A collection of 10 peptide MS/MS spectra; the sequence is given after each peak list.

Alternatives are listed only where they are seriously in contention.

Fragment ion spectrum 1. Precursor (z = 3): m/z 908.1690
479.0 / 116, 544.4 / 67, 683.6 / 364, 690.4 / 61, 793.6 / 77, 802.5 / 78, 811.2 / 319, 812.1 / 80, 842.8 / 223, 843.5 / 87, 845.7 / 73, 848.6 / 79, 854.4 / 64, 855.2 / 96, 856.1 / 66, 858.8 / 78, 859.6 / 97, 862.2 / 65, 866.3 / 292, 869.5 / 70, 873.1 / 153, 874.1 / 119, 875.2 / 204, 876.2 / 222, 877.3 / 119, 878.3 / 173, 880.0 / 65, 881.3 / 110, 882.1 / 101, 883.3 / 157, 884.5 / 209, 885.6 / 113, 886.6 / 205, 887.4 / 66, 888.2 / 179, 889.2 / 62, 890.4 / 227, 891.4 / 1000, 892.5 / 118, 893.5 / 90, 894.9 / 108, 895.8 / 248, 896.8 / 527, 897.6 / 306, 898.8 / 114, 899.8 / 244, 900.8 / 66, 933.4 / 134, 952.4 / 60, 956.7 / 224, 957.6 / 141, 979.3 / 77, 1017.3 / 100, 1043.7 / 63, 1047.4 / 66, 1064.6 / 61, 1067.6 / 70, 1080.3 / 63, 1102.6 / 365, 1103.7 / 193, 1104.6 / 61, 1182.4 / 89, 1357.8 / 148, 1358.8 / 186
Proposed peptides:
1. (+42.01)-AQVLHVPAPFPGTPGPASPPAFPAK(+229.16), probability 90%
Mods: acetylation on the N-terminus and a TMT 6/10/11-plex tag on K25
Measured neutral mass: 2721.485 Da
Ion assignments:
| m/z | ion |
|---|---|
| 1102.6 | b10+ |
| 683.6 | y12++ |
| 811.2 | y15++ |
| 956.7 | y7+ |
| 884.5 | y16++ or b18++ |
| 875.2 | b18-H2O++ |
| 1103.7 | b10+ iso1 |
| 1357.8 | b13+ |
| 957.6 | y7+ iso1 |
| 933.4 | y17++ |
| 1017.3 | y19++ |
| 859.6 | y6+ |
| 544.4 | y3+ |
| 1043.7 | y8+ |
| 690.4 | b6+ |

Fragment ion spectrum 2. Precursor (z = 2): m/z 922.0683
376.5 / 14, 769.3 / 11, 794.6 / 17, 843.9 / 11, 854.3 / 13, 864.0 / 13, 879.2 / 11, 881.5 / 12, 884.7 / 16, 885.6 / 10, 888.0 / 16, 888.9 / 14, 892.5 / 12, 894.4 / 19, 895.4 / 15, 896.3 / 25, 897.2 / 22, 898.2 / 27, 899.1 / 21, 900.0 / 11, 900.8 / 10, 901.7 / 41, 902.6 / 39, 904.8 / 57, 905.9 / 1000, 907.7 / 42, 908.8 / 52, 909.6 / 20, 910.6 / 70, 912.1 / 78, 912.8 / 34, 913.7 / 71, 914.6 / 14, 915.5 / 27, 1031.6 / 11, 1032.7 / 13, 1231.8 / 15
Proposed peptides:
1. (+229.16)-VLAVSLINEALDK(+229.16), probability 90%
Mods: a TMT 6/10/11-plex tag on the N-terminus and a TMT 6/10/11-plex tag on K13
Measured neutral mass: 1842.122 Da
Ion assignments:
| m/z | ion |
|---|---|
| 907.7 | b7-H2O+ |
| 901.7 | y6-NH3+ |

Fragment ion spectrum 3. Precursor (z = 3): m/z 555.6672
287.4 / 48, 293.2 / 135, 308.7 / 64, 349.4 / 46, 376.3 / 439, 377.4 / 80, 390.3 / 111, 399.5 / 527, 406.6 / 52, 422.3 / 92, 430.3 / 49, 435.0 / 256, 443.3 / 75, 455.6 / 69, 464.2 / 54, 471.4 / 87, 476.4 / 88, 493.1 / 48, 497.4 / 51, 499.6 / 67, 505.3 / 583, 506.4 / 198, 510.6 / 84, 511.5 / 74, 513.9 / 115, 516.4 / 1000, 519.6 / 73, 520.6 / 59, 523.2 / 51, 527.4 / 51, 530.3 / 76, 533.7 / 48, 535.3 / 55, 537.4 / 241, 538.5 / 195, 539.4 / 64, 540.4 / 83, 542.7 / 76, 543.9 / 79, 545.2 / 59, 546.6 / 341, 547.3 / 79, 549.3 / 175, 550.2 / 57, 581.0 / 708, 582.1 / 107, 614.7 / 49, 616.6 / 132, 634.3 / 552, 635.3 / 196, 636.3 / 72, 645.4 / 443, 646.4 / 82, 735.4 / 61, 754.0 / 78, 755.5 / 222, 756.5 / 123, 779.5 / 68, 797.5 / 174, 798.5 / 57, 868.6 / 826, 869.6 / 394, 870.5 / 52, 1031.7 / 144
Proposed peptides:
1. (+229.16)-IELGLLYEEK(+229.16), probability 99%
Mods: a TMT 6/10/11-plex tag on the N-terminus and a TMT 6/10/11-plex tag on K10
Measured neutral mass: 1663.980 Da
Ion assignments:
| m/z | ion |
|---|---|
| 516.4 | b7++ |
| 868.6 | b6+ |
| 581.0 | b8++ |
| 505.3 | y2+ |
| 634.3 | y3+ |
| 399.5 | y4++ |
| 645.4 | b9++ |
| 376.3 | y1+ |
| 869.6 | b6+ iso1 |
| 435.0 | b6++ |
| 755.5 | b5+ |
| 506.4 | y2+ iso1 |
| 635.3 | y3+ iso1 |
| 797.5 | y4+ |
| 1031.7 | b7+ |
| 293.2 | b3++ |
| 756.5 | b5+ iso1 |
| 377.4 | y1+ iso1 |
| 798.5 | y4+ iso1 |

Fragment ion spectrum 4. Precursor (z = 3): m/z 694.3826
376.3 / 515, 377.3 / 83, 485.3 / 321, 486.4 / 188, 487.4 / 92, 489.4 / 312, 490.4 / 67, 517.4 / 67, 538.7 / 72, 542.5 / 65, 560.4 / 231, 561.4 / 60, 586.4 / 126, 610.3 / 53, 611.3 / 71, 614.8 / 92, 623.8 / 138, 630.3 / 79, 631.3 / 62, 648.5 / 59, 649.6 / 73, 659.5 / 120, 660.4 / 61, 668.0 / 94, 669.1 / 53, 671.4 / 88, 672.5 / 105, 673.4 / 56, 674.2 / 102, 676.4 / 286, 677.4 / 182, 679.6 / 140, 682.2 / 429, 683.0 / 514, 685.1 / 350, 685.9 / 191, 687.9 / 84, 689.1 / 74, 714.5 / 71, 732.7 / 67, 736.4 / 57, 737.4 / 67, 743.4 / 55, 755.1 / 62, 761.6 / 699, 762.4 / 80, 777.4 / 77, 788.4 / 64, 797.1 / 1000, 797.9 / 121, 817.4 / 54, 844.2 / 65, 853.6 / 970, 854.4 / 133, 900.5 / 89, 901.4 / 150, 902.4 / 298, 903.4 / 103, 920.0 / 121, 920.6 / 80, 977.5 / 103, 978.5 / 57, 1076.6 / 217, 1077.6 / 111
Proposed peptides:
1. (+229.16)-WLDFGEVSTQEALK(+229.16), probability 90%
Mods: a TMT 6/10/11-plex tag on the N-terminus and a TMT 6/10/11-plex tag on K14
Measured neutral mass: 2080.126 Da
Ion assignments:
| m/z | ion |
|---|---|
| 797.1 | b12++ |
| 853.6 | b13++ |
| 761.6 | b11++ |
| 376.3 | y1+ |
| 489.4 | y2+ |
| 560.4 | y3+ |
| 1076.6 | b7+ |
| 623.8 | b9-H2O++ |
| 1077.6 | b7+ iso1 |
| 672.5 | y4-NH3+ |
| 977.5 | b6+ |
| 671.4 | y4-H2O+ |
| 687.9 | b10-H2O++ |
| 377.3 | y1+ iso1 |
| 490.4 | y2+ iso1 |
| 542.5 | y3-H2O+ |
| 561.4 | y3+ iso1 |
| 978.5 | b6+ iso1 |
| 673.4 | y4-NH3+ iso1 |
| 817.4 | y5+ |

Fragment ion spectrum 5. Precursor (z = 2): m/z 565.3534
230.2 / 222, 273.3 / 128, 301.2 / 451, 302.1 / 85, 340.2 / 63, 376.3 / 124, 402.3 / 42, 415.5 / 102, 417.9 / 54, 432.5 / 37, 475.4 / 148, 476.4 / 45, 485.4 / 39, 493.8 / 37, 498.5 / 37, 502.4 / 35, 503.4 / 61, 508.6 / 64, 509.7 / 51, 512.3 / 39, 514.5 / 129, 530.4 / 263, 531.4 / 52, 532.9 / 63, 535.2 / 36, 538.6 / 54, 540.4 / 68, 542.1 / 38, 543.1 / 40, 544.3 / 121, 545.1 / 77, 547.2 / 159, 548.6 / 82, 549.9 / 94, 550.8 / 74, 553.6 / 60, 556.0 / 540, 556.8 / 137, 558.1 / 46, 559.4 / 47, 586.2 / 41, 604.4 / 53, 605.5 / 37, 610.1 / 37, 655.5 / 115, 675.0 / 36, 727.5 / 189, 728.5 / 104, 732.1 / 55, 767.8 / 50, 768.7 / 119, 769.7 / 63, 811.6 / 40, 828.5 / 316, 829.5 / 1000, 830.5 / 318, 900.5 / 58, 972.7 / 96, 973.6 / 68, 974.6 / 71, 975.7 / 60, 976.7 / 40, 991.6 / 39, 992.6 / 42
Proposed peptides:
1. (+229.16)-APGAEVK(+229.16), probability 98%
Mods: a TMT 6/10/11-plex tag on the N-terminus and a TMT 6/10/11-plex tag on K7
Measured neutral mass: 1128.692 Da
Ion assignments:
| m/z | ion |
|---|---|
| 829.5 | y6+ |
| 556.0 | prec-H2O++ |
| 301.2 | b1+ |
| 830.5 | y6+ iso1 |
| 475.4 | y2+ |
| 273.3 | a1+ |
| 376.3 | y1+ |
| 655.5 | b5+ |
| 415.5 | y6++ |
| 604.4 | y3+ |
| 476.4 | y2+ iso1 |
| 811.6 | y6-H2O+ |

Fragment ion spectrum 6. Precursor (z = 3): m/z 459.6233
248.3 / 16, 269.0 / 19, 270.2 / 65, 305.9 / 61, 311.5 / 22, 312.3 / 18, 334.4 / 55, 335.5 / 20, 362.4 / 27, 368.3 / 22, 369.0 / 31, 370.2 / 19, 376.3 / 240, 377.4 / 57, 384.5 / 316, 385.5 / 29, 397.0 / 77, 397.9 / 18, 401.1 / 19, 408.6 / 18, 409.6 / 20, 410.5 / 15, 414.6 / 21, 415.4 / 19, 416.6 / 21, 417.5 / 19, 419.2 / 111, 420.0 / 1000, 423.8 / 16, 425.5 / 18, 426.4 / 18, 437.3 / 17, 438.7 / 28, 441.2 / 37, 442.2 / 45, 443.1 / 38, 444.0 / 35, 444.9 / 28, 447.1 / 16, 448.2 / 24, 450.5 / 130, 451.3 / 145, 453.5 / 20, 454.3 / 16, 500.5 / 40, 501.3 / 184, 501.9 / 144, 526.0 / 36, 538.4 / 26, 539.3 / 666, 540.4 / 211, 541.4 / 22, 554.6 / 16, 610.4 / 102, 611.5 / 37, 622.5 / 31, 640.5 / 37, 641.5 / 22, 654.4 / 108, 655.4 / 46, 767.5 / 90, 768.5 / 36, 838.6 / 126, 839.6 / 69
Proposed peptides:
1. (+229.16)-LPVDIAYK(+229.16), probability 95%
Mods: a TMT 6/10/11-plex tag on the N-terminus and a TMT 6/10/11-plex tag on K8
Measured neutral mass: 1375.848 Da
Ion assignments:
| m/z | ion |
|---|---|
| 420.0 | b6++ or y5++ |
| 539.3 | y2+ |
| 384.5 | b5++ |
| 376.3 | y1+ |
| 540.4 | y2+ iso1 |
| 501.3 | b7++ |
| 838.6 | y5+ or b6+ |
| 654.4 | b4+ |
| 610.4 | y3+ |
| 767.5 | b5+ |
| 377.4 | y1+ iso1 |
| 655.4 | b4+ iso1 |
| 611.5 | y3+ iso1 |
| 768.5 | b5+ iso1 |
| 362.4 | y4++ |

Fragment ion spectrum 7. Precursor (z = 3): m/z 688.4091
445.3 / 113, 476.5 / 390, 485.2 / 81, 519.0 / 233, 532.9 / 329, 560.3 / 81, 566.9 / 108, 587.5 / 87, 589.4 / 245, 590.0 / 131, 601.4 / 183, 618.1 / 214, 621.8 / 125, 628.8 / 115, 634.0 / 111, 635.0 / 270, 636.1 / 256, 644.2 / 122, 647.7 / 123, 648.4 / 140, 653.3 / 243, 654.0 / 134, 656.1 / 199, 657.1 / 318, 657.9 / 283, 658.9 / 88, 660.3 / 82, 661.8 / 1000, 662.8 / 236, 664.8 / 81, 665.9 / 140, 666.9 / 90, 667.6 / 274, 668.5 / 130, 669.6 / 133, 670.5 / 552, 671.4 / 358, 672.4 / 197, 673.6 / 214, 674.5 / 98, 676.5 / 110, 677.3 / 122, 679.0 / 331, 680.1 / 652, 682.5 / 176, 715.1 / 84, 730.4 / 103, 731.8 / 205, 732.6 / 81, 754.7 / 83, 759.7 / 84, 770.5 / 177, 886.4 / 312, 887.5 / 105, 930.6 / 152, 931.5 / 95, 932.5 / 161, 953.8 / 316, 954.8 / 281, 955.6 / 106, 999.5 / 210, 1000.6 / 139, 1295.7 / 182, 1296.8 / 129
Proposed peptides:
1. (+229.16)-K(+229.16)LHNILGVETGGPGGR, probability 99%
Mods: a TMT 6/10/11-plex tag on the N-terminus and a TMT 6/10/11-plex tag on K1
Measured neutral mass: 2062.205 Da
Ion assignments:
| m/z | ion |
|---|---|
| 476.5 | b4++ |
| 532.9 | b5++ |
| 886.4 | y10+ |
| 667.6 | b8++ |
| 589.4 | b6++ |
| 618.1 | b7++ |
| 999.5 | y11+ |
| 601.4 | y7+ |
| 1000.6 | y11+ iso1 |
| 887.5 | y10+ iso1 |
| 730.4 | y8+ |
| 587.5 | b1+ |

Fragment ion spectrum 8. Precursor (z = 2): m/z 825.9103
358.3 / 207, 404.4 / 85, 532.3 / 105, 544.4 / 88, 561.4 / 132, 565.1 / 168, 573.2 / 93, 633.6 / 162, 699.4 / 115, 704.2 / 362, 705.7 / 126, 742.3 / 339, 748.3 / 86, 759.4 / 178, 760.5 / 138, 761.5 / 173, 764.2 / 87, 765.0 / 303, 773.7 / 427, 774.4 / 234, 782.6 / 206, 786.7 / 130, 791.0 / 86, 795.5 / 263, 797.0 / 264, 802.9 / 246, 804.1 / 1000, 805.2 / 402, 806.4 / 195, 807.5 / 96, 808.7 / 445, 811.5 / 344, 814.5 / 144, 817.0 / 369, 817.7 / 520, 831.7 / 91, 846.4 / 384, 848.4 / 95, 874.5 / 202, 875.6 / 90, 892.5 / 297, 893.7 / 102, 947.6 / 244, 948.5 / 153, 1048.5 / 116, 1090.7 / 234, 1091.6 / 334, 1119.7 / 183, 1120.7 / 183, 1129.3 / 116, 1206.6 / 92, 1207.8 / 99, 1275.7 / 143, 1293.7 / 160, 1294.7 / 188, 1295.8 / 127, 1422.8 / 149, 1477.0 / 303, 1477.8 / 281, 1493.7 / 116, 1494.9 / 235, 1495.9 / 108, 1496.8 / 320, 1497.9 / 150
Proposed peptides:
1. (+229.16)-QSSTATSPTPSSDR, probability 99%
Mods: a TMT 6/10/11-plex tag on the N-terminus
Measured neutral mass: 1649.806 Da
Ion assignments:
| m/z | ion |
|---|---|
| 846.4 | y8+ |
| 817.0 | prec-H2O++ |
| 704.2 | b5+ |
| 1477.0 | b13+ |
| 892.5 | b7+ |
| 1477.8 | b13+ iso1 |
| 947.6 | y9+ |
| 1090.7 | b9+ |
| 358.3 | b1+ |
| 874.5 | b7-H2O+ |
| 1119.7 | y11+ |
| 759.4 | y7+ |
| 633.6 | b4+ |
| 1293.7 | y13+ |
| 948.5 | y9+ iso1 |
| 1275.7 | y13-H2O+ |
| 561.4 | y5+ |
| 532.3 | b3+ |
| 1206.6 | y12+ |
| 875.6 | b7-H2O+ iso1 |

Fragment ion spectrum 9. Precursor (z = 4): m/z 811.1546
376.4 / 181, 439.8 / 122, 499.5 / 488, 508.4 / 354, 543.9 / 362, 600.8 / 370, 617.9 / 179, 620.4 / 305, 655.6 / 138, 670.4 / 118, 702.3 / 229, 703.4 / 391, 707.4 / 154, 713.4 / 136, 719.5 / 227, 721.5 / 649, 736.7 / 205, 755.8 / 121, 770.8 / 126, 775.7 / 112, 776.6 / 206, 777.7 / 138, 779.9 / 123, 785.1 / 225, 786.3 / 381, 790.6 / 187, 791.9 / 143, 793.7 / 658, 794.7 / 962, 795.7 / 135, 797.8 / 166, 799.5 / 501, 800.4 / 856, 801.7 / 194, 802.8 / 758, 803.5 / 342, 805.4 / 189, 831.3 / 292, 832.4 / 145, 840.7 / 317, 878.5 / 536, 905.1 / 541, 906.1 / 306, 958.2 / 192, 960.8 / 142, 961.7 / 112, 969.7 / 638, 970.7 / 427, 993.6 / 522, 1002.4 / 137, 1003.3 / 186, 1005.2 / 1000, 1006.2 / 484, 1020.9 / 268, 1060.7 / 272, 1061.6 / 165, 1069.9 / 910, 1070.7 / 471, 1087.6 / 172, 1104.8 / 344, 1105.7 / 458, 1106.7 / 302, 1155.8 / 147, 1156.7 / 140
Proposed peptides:
1. (+229.16)-TELEETTAEAEEEIQALTAHRDEIQR, probability 99%
Mods: a TMT 6/10/11-plex tag on the N-terminus
Measured neutral mass: 3240.589 Da
Ion assignments:
| m/z | ion |
|---|---|
| 1005.2 | y17++ |
| 1069.9 | y18++ |
| 969.7 | y16++ |
| 905.1 | y15++ |
| 993.6 | b16-H2O++ |
| 1104.8 | y19++ or b8+ |
| 840.7 | y14++ |
| 831.3 | b5+ |
| 702.3 | b4+ |
| 719.5 | y12++ |
| 958.2 | b15-H2O++ |
| 1155.8 | y20++ |
| 832.4 | b5+ iso1 |
| 655.6 | y11++ |
| 1002.4 | b16++ |
| 770.8 | y20+++ |

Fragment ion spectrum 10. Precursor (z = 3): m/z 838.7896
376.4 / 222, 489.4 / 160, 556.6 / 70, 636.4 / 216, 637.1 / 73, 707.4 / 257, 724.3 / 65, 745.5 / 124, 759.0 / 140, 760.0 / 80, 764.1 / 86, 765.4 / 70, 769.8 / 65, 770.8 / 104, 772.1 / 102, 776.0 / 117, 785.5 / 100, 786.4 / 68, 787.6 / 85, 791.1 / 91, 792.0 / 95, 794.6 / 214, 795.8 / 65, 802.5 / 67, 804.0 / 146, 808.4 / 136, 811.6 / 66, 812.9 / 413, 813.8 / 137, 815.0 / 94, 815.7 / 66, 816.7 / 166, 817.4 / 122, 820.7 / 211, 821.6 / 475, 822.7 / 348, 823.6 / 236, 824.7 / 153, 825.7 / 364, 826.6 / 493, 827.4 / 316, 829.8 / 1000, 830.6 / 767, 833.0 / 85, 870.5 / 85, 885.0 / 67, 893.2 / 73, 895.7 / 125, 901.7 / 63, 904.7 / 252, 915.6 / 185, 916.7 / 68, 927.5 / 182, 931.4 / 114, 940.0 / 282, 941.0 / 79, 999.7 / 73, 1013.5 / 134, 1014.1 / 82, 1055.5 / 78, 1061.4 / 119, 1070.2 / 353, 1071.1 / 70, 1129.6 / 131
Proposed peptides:
1. (+229.16)-SEDALGLTITDNGAGYAFIK(+229.16), probability 90%
Mods: a TMT 6/10/11-plex tag on the N-terminus and a TMT 6/10/11-plex tag on K20
Measured neutral mass: 2513.347 Da
Ion assignments:
| m/z | ion |
|---|---|
| 1070.2 | b19++ |
| 940.0 | b17++ |
| 707.4 | y4+ |
| 904.7 | b16++ |
| 376.4 | y1+ |
| 636.4 | y3+ |
| 794.6 | b14++ |
| 915.6 | b7+ |
| 927.5 | y6+ |
| 489.4 | y2+ |
| 759.0 | b13++ |
| 1013.5 | b18++ |
| 1129.6 | b9+ |
| 895.7 | b16-H2O++ |
| 745.5 | b5+ |
| 833.0 | prec-H2O+++ |
| 870.5 | y5+ |
| 1055.5 | y8+ |
| 916.7 | b7+ iso1 |
| 802.5 | b6+ |

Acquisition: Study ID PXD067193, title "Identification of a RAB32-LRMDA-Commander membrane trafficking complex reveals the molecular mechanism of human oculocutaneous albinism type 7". The sample analysed here came from Homo sapiens. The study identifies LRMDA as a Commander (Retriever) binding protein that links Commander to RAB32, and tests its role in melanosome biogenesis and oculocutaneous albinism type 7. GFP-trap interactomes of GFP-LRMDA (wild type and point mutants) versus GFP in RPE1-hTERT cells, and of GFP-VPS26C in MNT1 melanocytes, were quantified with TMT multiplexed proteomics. GFP-trap pulldowns from stably transduced cells; on-bead reduction, alkylation, trypsin digestion; TMT 10plex/TMTpro16 labelling, pooling, high-pH RP fractionation; nano-LC Orbitrap Fusion SPS-MS3 data-dependent acquisition; Proteome Discoverer quantification. Conditions of this sample: material: GFP-trap pulldown from cultured cells; treatment: GFP-trap pull-down; method: TMT 10plex, high-pH fractionated, SPS-MS3, Proteome Discoverer result file. Enzyme: trypsin. Tandem mass spectra were obtained by CID. Low-resolution MS/MS; allow 0.5 m/z on fragment masses.